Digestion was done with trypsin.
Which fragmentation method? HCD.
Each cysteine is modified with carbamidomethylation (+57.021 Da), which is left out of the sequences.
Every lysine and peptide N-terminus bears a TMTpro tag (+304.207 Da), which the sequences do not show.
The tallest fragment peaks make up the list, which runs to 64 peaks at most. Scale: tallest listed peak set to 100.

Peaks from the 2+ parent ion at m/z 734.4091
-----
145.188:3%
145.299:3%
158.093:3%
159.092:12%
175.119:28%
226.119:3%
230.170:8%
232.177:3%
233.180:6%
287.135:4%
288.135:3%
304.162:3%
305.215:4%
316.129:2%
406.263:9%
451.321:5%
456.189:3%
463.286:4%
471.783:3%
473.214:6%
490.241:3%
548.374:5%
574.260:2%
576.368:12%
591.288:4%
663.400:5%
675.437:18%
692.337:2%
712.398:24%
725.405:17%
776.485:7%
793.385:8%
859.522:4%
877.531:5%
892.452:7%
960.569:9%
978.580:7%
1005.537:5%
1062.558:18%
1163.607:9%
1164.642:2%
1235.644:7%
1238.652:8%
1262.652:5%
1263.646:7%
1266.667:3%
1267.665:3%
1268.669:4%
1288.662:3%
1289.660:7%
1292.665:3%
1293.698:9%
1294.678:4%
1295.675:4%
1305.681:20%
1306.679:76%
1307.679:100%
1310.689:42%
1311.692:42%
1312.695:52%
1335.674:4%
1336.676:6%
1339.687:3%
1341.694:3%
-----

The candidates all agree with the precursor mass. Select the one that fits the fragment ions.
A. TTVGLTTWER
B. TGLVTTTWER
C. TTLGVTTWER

Answer: B (TGLVTTTWER).

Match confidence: 0.99
Labelled peaks:
175.119 y1
304.162 y2
490.241 y3
591.288 y4
692.337 y5
793.385 y6
892.452 y7
1005.537 y8
1062.558 y9
406.263 b1
463.286 b2
576.368 b3
675.437 b4
776.485 b5
877.531 b6
978.580 b7
1293.698 b9
158.093 y1-NH3
287.135 y2-NH3
473.214 y3-NH3
574.260 y4-NH3
859.522 b6-H2O
960.569 b7-H2O
548.374 a3
725.405 prec-H2O²⁺
159.092 W immonium
305.215 intact tag